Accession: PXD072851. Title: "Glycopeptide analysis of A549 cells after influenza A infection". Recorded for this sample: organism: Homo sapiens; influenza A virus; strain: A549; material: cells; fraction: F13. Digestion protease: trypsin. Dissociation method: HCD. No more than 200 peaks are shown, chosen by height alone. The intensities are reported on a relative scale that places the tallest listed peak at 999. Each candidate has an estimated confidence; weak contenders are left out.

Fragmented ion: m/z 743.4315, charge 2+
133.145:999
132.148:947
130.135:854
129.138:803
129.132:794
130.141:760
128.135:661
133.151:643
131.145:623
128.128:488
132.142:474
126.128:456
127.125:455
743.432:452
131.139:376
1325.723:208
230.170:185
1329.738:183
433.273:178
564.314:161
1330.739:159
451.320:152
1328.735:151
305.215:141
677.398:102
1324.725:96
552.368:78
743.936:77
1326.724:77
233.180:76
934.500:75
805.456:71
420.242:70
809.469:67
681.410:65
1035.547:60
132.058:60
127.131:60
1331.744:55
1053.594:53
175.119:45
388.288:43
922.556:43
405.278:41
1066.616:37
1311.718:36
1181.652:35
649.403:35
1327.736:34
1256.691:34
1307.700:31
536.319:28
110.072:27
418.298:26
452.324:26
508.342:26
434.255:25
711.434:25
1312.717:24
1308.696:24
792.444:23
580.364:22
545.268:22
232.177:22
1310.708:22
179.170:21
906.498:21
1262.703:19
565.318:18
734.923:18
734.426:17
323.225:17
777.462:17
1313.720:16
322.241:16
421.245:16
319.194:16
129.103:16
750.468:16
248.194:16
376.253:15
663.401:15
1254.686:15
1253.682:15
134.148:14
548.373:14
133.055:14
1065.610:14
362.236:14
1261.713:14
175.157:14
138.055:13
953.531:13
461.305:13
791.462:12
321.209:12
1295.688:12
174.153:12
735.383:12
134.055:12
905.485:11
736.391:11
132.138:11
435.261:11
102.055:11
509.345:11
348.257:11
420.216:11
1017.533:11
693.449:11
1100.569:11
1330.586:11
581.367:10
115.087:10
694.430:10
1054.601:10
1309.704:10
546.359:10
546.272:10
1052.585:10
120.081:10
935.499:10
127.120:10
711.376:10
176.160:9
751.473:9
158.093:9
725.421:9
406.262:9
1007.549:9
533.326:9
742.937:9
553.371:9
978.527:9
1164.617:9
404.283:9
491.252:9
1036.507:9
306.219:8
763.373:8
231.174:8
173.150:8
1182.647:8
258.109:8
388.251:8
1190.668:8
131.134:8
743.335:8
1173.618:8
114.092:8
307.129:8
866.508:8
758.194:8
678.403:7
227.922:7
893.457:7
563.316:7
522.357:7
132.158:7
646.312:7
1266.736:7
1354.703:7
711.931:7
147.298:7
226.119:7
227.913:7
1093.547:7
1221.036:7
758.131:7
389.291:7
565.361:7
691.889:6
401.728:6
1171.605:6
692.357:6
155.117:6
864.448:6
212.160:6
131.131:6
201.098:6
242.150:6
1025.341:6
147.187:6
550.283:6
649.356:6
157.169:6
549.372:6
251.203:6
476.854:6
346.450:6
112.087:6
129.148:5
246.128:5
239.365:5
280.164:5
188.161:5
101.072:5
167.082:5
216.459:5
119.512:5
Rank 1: (tmtpro)-QMIQETK(tmtpro)
Match confidence: near certain, 99%
Modified residues: a TMTpro tag on the N-terminus and a TMTpro tag on K7 | Theoretical neutral mass: 1484.8518 Da | Precursor error: -2.3 ppm | Observed mass: 1484.848 Da | Residues the ladder does not order: none
Fragment ions:
- 451.320: y1
- 552.368: y2
- 681.410: y3
- 809.469: y4
- 922.556: y5
- 1053.594: y6
- 433.273: b1
- 564.314: b2
- 677.398: b3
- 805.456: b4
- 934.500: b5
- 1035.547: b6
- 663.401: y3-H2O
- 791.462: y4-H2O
- 792.444: y4-NH3
- 1017.533: b6-H2O
- 405.278: a1
- 536.319: a2
- 649.403: a3
- 777.462: a4
- 906.498: a5
- 1007.549: a6
- 734.426: precursor-H2O 2+
- 734.923: precursor-NH3 2+
- 743.432: precursor 2+
- 101.072: immonium Q
- 102.055: immonium E
- 305.215: whole tag
- 126.128: reporter ion
- 127.120: reporter ion
- 127.125: reporter ion
- 127.131: reporter ion
- 128.128: reporter ion
- 128.135: reporter ion
- 129.132: reporter ion
- 129.138: reporter ion
- 130.135: reporter ion
- 130.141: reporter ion
- 131.131: reporter ion
- 131.134: reporter ion
- 131.139: reporter ion
- 131.145: reporter ion
- 132.138: reporter ion
- 132.142: reporter ion
- 132.148: reporter ion
- 133.145: reporter ion
- 133.151: reporter ion
- 134.148: reporter ion
- 306.219: whole tag iso1
- 452.324: y1 iso1
- 553.371: y2 iso1
- 565.318: b2 iso1
- 678.403: b3 iso1
- 743.936: precursor 2+ iso1
- 935.499: b5 iso1
- 1054.601: y6 iso1